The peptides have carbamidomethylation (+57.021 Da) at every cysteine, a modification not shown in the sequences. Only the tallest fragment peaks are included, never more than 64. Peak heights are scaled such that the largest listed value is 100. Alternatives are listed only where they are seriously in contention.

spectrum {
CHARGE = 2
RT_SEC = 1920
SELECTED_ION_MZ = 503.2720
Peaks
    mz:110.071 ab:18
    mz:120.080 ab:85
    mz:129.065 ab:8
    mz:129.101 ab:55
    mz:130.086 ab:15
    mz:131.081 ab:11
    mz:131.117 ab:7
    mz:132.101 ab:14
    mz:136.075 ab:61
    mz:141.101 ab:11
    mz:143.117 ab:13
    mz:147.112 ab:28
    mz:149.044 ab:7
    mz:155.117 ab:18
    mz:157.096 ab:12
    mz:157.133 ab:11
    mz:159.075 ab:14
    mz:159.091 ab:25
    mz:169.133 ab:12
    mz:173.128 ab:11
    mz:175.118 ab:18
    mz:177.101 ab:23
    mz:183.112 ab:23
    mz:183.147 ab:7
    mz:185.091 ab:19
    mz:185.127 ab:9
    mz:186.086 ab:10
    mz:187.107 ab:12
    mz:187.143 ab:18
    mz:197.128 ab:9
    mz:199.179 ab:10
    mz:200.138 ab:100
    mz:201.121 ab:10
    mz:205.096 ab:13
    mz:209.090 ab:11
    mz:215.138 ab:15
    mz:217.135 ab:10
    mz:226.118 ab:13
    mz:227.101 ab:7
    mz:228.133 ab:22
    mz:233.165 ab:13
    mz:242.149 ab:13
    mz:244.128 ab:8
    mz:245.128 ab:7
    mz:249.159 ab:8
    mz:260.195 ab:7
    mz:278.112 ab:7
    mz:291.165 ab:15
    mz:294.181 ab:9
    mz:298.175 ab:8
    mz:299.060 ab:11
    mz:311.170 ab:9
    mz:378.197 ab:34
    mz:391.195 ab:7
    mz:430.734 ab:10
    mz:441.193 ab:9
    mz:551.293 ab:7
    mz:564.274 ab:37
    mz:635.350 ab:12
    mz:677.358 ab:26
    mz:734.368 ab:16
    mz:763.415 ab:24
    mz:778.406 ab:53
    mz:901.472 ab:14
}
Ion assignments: {"y1": 147.112, "y3": 291.165, "y4": 378.197, "y5": 564.274, "y6": 677.358, "y7": 778.406, "b2": 228.133, "y1-H2O": 129.101, "y1-NH3": 130.086, "b3-H2O": 311.170, "a2": 200.138, "imm. W": 159.091}
Top candidate: NLTLWSGSK 0.99
Mass error: +0.3 ppm
Matched intensity: 36%
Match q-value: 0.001
Neutral mass: 1004.529 Da
Cleavage: one end was not made by the enzyme
Residues the ladder does not order: N1-L2, G7-S8

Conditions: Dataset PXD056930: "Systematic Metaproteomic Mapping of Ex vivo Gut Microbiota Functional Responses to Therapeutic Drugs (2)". Experimental condition: organism: human gut metagenome; material: feces (ex vivo cultured gut microbiota). The sample was digested using trypsin. Instrument: Orbitrap Exploris 480 (fragmentation by HCD).